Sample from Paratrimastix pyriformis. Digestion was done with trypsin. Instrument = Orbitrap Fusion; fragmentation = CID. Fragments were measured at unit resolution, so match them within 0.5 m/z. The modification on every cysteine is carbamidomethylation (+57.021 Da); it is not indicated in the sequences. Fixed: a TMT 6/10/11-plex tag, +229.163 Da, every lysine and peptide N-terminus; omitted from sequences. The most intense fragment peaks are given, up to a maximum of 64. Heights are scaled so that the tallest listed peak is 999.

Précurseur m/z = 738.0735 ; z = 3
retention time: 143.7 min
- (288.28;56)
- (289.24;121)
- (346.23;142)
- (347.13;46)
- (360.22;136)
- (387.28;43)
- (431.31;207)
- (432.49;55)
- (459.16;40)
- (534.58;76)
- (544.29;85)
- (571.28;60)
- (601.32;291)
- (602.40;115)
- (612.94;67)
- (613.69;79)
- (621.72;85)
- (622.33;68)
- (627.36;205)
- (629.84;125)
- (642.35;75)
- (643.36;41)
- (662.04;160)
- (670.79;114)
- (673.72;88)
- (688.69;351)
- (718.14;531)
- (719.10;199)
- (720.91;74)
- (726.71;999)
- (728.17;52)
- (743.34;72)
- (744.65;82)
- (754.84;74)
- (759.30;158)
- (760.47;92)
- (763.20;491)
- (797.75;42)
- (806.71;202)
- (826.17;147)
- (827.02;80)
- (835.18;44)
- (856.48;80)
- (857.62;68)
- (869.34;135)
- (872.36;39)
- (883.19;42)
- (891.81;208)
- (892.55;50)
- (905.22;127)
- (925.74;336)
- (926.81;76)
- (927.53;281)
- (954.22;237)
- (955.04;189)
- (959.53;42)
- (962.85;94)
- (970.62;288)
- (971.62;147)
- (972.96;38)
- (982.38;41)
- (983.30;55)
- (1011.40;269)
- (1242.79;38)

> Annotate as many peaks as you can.
y2+ 289.24, y3+ 360.22, y4+ 431.31, y5+ 544.29, y6+ 601.32, y8+ 759.30, y10+ 959.53, y12+ 1242.79, y12++ 621.72, b4+ 642.35, b6+ 856.48, b7+ 970.62, b9++ 627.36, b12++ 763.20, b13++ 806.71, b14++ 835.18, b15++ 891.81, b17++ 962.85, y12-H2O++ 612.94, b10-H2O++ 662.04, b14-H2O++ 826.17, y4+ iso1 432.49, y6+ iso1 602.40, b4+ iso1 643.36, y8+ iso1 760.47, b7+ iso1 971.62

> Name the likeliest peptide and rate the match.
NLGQLTNPWSLASGLAANR
Estimated probability: 0.99

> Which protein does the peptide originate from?
E3 ubiquitin-protein ligase HERC2 (PAPYR_6903, A0ABQ8UH86), residues 3739 to 3757.

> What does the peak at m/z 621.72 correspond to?
The signal at m/z 621.72 is annotated y12++: the last 12 residues (PWSLASGLAANR), charge 2+.